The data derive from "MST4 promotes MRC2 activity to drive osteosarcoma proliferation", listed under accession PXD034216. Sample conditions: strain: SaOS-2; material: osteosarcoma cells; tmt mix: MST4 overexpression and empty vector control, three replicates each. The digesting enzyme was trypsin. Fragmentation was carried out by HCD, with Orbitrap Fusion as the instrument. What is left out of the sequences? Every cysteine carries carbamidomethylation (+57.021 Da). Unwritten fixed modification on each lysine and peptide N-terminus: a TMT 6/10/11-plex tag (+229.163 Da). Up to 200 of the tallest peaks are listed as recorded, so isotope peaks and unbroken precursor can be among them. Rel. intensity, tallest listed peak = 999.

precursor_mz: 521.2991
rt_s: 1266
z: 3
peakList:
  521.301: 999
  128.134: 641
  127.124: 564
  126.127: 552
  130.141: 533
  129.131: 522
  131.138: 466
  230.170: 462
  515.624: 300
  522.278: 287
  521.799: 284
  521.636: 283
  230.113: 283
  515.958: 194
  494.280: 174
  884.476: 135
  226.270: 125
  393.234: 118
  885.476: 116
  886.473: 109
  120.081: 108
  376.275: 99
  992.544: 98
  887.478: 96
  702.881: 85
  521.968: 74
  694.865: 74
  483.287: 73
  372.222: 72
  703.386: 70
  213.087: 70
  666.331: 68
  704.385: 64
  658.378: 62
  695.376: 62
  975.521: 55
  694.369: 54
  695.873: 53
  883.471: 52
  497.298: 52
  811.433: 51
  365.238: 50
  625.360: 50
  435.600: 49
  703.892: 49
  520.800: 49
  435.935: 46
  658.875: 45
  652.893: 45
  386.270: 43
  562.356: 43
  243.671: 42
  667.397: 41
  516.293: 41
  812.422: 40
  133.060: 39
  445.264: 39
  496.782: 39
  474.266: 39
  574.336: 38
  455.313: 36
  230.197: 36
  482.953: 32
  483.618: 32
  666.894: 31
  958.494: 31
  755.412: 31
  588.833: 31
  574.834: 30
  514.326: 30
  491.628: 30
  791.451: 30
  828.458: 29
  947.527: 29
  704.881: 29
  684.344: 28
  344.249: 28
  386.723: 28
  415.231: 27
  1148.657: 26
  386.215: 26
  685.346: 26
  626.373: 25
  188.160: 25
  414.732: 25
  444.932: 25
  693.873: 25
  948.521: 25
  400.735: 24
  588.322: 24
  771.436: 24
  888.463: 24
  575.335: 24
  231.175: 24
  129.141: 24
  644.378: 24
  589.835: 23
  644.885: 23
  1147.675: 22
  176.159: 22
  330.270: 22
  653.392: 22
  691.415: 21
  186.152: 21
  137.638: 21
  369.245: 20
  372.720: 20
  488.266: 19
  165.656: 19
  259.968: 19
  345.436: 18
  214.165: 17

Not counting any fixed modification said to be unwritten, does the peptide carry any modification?
No, none to report.

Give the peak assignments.
120.081,imm(F)
126.127,tag reporter
127.124,tag reporter
128.134,tag reporter
129.131,tag reporter
129.141,tag reporter
130.141,tag reporter
131.138,tag reporter
133.060,y1
213.087,y2-NH3
230.113,y2
230.170,tag ion
231.175,tag ion isotope
386.215,b4^2
386.270,b1
414.732,b5^2
488.266,b6^2
497.298,b2-NH3
514.326,b2
515.624,parent-NH3^3
515.958,parent-NH3^3 isotope
516.293,parent-NH3^3 2nd isotope
521.301,parent^3
521.636,parent^3 isotope
521.968,parent^3 2nd isotope
562.356,GFK internal
625.360,b3-NH3
658.378,b7-NH3^2
658.875,b7-NH3^2 isotope
666.894,b7^2
667.397,b7^2 isotope
771.436,b4
791.451,y5
811.433,b5-NH3
828.458,b5
947.527,a6
958.494,b6-NH3
975.521,b6

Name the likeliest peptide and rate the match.
RQQEGFKPN 99%

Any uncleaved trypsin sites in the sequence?
1 found, after R1.

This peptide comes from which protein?
Paraspeckle component 1 (PSPC1, Q8WXF1), residues 374 to 382.